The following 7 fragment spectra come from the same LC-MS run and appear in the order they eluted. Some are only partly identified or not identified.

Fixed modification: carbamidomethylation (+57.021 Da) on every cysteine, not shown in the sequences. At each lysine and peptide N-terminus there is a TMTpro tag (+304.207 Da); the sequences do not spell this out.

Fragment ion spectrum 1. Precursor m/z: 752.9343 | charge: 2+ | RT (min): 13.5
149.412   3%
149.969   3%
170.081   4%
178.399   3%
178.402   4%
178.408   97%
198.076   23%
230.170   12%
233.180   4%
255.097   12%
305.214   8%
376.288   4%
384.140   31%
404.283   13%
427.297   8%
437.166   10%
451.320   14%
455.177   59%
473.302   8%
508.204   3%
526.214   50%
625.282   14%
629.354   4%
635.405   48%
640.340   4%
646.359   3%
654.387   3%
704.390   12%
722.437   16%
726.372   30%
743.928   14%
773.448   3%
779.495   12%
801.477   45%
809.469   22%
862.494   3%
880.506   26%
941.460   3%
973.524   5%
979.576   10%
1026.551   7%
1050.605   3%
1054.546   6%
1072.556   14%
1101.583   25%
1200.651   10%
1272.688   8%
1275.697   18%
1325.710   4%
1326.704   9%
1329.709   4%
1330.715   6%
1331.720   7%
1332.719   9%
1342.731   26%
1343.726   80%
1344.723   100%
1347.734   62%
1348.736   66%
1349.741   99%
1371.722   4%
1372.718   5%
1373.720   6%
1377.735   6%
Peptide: VGAGDSQLK plus a sodium ion in place of a proton (+21.982 Da), site not determined (tentative)
Annotated peaks:
149.412   3% n/a
149.969   3% n/a
170.081   4% n/a
178.399   3% n/a
178.402   4% n/a
178.408   97% n/a
198.076   23% n/a
230.170   12% n/a
233.180   4% n/a
255.097   12% n/a
305.214   8% intact tag
376.288   4% a1
384.140   31% n/a
404.283   13% b1
427.297   8% n/a
437.166   10% n/a
451.320   14% y1
455.177   59% n/a
473.302   8% n/a
508.204   3% n/a
526.214   50% n/a
625.282   14% n/a
629.354   4% n/a
635.405   48% n/a
640.340   4% n/a
646.359   3% n/a
654.387   3% n/a
704.390   12% n/a
722.437   16% n/a
726.372   30% b5
743.928   14% precursor-18^2
773.448   3% n/a
779.495   12% y4
801.477   45% n/a
809.469   22% n/a
862.494   3% n/a
880.506   26% n/a
941.460   3% b7
973.524   5% y6
979.576   10% n/a
1026.551   7% y7-18
1050.605   3% n/a
1054.546   6% b8
1072.556   14% n/a
1101.583   25% y8
1200.651   10% n/a
1272.688   8% n/a
1275.697   18% n/a
1325.710   4% n/a
1326.704   9% n/a
1329.709   4% n/a
1330.715   6% n/a
1331.720   7% n/a
1332.719   9% n/a
1342.731   26% n/a
1343.726   80% n/a
1344.723   100% n/a
1347.734   62% n/a
1348.736   66% n/a
1349.741   99% n/a
1371.722   4% n/a
1372.718   5% n/a
1373.720   6% n/a
1377.735   6% n/a

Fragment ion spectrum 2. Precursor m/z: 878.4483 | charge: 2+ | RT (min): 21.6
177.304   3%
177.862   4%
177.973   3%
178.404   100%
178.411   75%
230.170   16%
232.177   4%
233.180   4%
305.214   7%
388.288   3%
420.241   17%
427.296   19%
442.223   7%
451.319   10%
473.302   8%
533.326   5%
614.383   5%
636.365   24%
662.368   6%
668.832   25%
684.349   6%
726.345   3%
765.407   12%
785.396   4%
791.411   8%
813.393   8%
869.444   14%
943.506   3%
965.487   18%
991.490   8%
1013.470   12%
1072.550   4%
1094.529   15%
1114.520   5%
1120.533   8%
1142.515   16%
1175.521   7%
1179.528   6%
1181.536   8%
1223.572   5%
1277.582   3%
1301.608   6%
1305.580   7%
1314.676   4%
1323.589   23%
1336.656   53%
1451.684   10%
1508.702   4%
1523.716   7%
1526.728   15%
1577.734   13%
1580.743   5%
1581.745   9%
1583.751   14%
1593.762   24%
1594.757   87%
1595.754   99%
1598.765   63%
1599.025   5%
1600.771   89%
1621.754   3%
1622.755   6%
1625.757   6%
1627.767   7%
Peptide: DLEEAEEYK plus a sodium ion in place of a proton (+21.982 Da), site not determined (fairly confident)
Annotated peaks:
177.304   3% n/a
177.862   4% n/a
177.973   3% n/a
178.404   100% n/a
178.411   75% n/a
230.170   16% n/a
232.177   4% n/a
233.180   4% n/a
305.214   7% intact tag
388.288   3% n/a
420.241   17% b1
427.296   19% n/a
442.223   7% n/a
451.319   10% y1
473.302   8% n/a
533.326   5% b2
614.383   5% y2
636.365   24% n/a
662.368   6% b3
668.832   25% y8^2
684.349   6% n/a
726.345   3% n/a
765.407   12% y3
785.396   4% n/a
791.411   8% b4
813.393   8% n/a
869.444   14% precursor-18^2
943.506   3% n/a
965.487   18% y5
991.490   8% b6
1013.470   12% n/a
1072.550   4% n/a
1094.529   15% y6
1114.520   5% a7
1120.533   8% n/a
1142.515   16% b7
1175.521   7% n/a
1179.528   6% n/a
1181.536   8% n/a
1223.572   5% y7
1277.582   3% a8
1301.608   6% n/a
1305.580   7% b8
1314.676   4% n/a
1323.589   23% n/a
1336.656   53% y8
1451.684   10% n/a
1508.702   4% n/a
1523.716   7% n/a
1526.728   15% n/a
1577.734   13% n/a
1580.743   5% n/a
1581.745   9% n/a
1583.751   14% n/a
1593.762   24% n/a
1594.757   87% n/a
1595.754   99% n/a
1598.765   63% n/a
1599.025   5% n/a
1600.771   89% n/a
1621.754   3% n/a
1622.755   6% n/a
1625.757   6% n/a
1627.767   7% n/a

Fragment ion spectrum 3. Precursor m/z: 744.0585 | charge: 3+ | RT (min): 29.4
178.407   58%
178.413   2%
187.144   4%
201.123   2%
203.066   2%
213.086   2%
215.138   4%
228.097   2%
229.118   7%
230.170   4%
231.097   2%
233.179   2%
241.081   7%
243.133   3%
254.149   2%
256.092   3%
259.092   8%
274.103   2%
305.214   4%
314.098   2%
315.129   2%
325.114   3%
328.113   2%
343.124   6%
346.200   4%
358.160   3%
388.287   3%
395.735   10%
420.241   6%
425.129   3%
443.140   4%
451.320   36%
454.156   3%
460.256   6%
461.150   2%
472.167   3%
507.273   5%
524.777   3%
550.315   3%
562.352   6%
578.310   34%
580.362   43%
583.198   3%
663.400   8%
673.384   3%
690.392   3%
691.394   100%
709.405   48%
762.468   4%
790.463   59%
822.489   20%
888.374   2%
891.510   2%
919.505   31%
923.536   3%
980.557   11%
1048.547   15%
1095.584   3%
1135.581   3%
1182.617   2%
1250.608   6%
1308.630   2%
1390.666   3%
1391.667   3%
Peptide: DSALVEESN[+0.9840]GTLEEK (confident)
Annotated peaks:
178.407   58% n/a
178.413   2% n/a
187.144   4% internal TL-28
201.123   2% internal VE-28
203.066   2% internal SN[+0.9840]
213.086   2% n/a
215.138   4% internal TL
228.097   2% n/a
229.118   7% internal VE
230.170   4% n/a
231.097   2% internal EE-28
233.179   2% n/a
241.081   7% internal EE-18
243.133   3% internal LE
254.149   2% n/a
256.092   3% internal N[+0.9840]GT-18
259.092   8% internal EE
274.103   2% internal N[+0.9840]GT
305.214   4% intact tag
314.098   2% n/a
315.129   2% n/a
325.114   3% n/a
328.113   2% n/a
343.124   6% n/a
346.200   4% y3-18^2
358.160   3% internal VEE
388.287   3% n/a
395.735   10% n/a
420.241   6% b1
425.129   3% n/a
443.140   4% n/a
451.320   36% y1
454.156   3% n/a
460.256   6% n/a
461.150   2% internal EESN[+0.9840]
472.167   3% n/a
507.273   5% b2
524.777   3% n/a
550.315   3% a3
562.352   6% y2-18
578.310   34% b3
580.362   43% y2
583.198   3% n/a
663.400   8% a4
673.384   3% b4-18
690.392   3% n/a
691.394   100% b4
709.405   48% y3
762.468   4% a5
790.463   59% b5
822.489   20% y4
888.374   2% n/a
891.510   2% a6
919.505   31% b6
923.536   3% y5
980.557   11% y6
1048.547   15% b7
1095.584   3% y7
1135.581   3% b8
1182.617   2% y8
1250.608   6% b9
1308.630   2% n/a
1390.666   3% b11-18
1391.667   3% b11-18 isotope

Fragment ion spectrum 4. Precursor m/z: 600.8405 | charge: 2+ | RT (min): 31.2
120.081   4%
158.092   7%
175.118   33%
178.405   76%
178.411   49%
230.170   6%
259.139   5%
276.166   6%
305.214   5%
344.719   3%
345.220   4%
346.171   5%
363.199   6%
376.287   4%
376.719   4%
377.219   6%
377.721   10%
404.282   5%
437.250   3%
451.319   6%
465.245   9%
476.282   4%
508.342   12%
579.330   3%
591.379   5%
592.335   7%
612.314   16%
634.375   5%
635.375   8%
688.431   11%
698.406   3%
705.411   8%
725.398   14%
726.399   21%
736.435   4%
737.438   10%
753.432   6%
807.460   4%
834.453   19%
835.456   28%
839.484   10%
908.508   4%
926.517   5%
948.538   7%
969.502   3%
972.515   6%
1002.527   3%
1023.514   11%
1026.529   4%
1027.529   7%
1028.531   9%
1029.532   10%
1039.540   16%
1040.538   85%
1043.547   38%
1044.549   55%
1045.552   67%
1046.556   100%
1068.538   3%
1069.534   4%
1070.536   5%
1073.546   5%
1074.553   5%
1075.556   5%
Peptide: CFLLSTR (leaning); or CFILSTR (doubtful)
The I/L forms fit the peaks equally well.
Annotated peaks, assuming the first:
120.081   4% imm F
158.092   7% y1-17
175.118   33% y1
178.405   76% n/a
178.411   49% n/a
230.170   6% n/a
259.139   5% y2-17
276.166   6% y2
305.214   5% intact tag
344.719   3% n/a
345.220   4% n/a
346.171   5% y3-17
363.199   6% y3
376.287   4% n/a
376.719   4% n/a
377.219   6% n/a
377.721   10% n/a
404.282   5% n/a
437.250   3% a1
451.319   6% n/a
465.245   9% b1
476.282   4% y4
508.342   12% n/a
579.330   3% n/a
591.379   5% n/a
592.335   7% n/a
612.314   16% b2
634.375   5% n/a
635.375   8% n/a
688.431   11% n/a
698.406   3% n/a
705.411   8% n/a
725.398   14% b3
726.399   21% n/a
736.435   4% y6
737.438   10% n/a
753.432   6% n/a
807.460   4% n/a
834.453   19% n/a
835.456   28% n/a
839.484   10% n/a
908.508   4% n/a
926.517   5% n/a
948.538   7% n/a
969.502   3% n/a
972.515   6% n/a
1002.527   3% n/a
1023.514   11% n/a
1026.529   4% n/a
1027.529   7% n/a
1028.531   9% n/a
1029.532   10% n/a
1039.540   16% n/a
1040.538   85% n/a
1043.547   38% n/a
1044.549   55% n/a
1045.552   67% n/a
1046.556   100% n/a
1068.538   3% n/a
1069.534   4% n/a
1070.536   5% n/a
1073.546   5% n/a
1074.553   5% n/a
1075.556   5% n/a

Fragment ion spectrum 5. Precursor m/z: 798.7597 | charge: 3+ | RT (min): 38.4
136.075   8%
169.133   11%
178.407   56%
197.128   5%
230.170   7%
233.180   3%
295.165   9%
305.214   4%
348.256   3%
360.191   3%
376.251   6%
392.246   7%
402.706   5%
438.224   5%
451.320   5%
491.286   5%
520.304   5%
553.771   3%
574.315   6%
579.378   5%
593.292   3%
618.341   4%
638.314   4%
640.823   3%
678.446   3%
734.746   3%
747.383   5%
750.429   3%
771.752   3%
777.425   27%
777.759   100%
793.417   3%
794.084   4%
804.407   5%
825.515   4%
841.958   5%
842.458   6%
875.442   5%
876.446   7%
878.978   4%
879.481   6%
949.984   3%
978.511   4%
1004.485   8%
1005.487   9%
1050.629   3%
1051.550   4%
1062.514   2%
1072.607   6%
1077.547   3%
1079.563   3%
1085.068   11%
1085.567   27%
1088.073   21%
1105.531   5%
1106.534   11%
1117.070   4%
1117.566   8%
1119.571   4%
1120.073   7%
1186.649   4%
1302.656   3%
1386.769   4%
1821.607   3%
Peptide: unidentified

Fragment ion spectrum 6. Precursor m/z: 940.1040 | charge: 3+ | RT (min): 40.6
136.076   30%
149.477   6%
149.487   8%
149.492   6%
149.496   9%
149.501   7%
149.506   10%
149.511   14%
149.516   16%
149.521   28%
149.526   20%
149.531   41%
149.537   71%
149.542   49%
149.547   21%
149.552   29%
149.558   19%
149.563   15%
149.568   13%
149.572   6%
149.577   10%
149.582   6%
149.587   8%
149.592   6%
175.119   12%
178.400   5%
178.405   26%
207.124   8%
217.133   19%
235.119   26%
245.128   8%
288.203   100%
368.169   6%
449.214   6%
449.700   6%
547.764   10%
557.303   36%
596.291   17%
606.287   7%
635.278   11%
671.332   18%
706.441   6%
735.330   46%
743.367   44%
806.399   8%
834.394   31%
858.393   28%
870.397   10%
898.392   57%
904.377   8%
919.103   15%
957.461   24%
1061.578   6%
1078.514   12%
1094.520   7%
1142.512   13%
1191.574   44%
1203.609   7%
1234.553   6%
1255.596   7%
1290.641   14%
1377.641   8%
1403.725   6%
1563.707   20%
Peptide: D[-18.0106]GM[+15.9949]EYPFIGEGEPHVDGEPGDLR (fairly confident)
Annotated peaks:
136.076   30% imm Y
149.477   6% n/a
149.487   8% n/a
149.492   6% n/a
149.496   9% n/a
149.501   7% n/a
149.506   10% n/a
149.511   14% n/a
149.516   16% n/a
149.521   28% n/a
149.526   20% n/a
149.531   41% n/a
149.537   71% n/a
149.542   49% n/a
149.547   21% n/a
149.552   29% n/a
149.558   19% n/a
149.563   15% n/a
149.568   13% n/a
149.572   6% n/a
149.577   10% n/a
149.582   6% n/a
149.587   8% n/a
149.592   6% n/a
175.119   12% y1
178.400   5% n/a
178.405   26% n/a
207.124   8% internal PH-28
217.133   19% internal PF-28
235.119   26% internal PH
245.128   8% internal PF
288.203   100% y2
368.169   6% n/a
449.214   6% internal PHVD
449.700   6% n/a
547.764   10% y10^2
557.303   36% y5
596.291   17% y11^2
606.287   7% b3
635.278   11% internal PHVDGE
671.332   18% b4-64
706.441   6% n/a
735.330   46% b4
743.367   44% y7
806.399   8% n/a
834.394   31% b5-64
858.393   28% y8
870.397   10% a5
898.392   57% b5
904.377   8% n/a
919.103   15% n/a
957.461   24% y9
1061.578   6% n/a
1078.514   12% b7-64
1094.520   7% y10
1142.512   13% b7
1191.574   44% y11
1203.609   7% n/a
1234.553   6% n/a
1255.596   7% b8
1290.641   14% n/a
1377.641   8% y13
1403.725   6% n/a
1563.707   20% y15

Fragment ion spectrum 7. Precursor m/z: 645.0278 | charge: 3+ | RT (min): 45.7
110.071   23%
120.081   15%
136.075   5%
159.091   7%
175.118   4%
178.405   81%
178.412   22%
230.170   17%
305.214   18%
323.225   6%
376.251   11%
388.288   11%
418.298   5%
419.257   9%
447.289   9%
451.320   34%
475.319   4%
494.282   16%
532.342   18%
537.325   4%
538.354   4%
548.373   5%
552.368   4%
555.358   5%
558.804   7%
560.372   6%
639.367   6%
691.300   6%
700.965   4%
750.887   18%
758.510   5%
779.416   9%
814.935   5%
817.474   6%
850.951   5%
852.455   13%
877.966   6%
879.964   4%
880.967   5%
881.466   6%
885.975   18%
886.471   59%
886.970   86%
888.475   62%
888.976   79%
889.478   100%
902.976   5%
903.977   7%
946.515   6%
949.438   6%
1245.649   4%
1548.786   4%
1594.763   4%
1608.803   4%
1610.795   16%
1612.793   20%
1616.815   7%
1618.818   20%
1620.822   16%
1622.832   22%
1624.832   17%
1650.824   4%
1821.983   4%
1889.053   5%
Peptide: not identified

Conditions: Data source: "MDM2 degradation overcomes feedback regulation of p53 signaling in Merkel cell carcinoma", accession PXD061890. The sample was obtained from Homo sapiens. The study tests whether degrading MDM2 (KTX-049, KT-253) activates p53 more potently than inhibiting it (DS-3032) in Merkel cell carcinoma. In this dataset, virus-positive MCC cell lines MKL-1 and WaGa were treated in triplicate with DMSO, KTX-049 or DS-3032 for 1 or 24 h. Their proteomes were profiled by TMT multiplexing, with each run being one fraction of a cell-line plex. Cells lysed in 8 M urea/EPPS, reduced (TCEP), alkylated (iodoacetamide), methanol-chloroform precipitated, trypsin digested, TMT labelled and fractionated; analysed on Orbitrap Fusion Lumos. Digested with trypsin. Instrument = Orbitrap Fusion Lumos; fragmentation = HCD.